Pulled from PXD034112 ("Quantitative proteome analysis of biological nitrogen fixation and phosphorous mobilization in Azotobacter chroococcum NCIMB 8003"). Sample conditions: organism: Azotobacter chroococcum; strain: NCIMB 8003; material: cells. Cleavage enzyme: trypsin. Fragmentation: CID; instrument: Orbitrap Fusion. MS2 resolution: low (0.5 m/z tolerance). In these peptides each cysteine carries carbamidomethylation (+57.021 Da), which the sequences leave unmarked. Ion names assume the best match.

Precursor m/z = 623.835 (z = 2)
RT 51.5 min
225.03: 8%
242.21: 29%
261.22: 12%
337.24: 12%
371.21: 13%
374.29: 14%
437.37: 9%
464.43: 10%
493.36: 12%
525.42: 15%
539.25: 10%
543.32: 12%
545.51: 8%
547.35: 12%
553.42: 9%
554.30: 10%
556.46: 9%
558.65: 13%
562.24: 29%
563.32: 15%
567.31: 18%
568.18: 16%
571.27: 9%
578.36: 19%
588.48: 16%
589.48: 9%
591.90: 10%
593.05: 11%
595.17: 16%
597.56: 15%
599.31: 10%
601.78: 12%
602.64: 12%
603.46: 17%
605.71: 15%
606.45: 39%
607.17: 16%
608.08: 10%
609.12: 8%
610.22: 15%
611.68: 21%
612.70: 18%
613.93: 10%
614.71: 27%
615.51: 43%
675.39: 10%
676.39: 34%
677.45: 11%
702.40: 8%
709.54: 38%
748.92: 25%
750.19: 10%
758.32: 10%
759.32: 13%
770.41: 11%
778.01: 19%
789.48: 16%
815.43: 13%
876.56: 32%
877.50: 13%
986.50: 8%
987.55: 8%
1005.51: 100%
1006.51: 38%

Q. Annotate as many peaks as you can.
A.
- 261.22: y3 +GGK
- 374.29: y4 +L
- 562.24: y6 +GM
- 676.39: y7 +N
- 789.48: y8 +L
- 876.56: y9 +S
- 1005.51: y10 +E
- 567.31: y11^2 +Q
- 242.21: b2 +LQ
- 371.21: b3 +E
- 571.27: b5 +SL
- 986.50: b9
- 553.42: b5-18
- 554.30: b5-17
- 543.32: a5
- 677.45: y7 isotope
- 877.50: y9 isotope
- 1006.51: y10 isotope

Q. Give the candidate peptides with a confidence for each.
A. LQESLNGMLGGK (confident)

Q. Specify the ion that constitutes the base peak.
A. The m/z 1005.51 peak is y10, meaning the last 10 residues (ESLNGMLGGK), charge 1+.

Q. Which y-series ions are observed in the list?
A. y3, y4, y6, y7, y8, y9, y10 and y11.

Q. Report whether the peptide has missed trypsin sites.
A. None were missed.

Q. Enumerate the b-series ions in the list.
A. b2, b3, b5 and b9.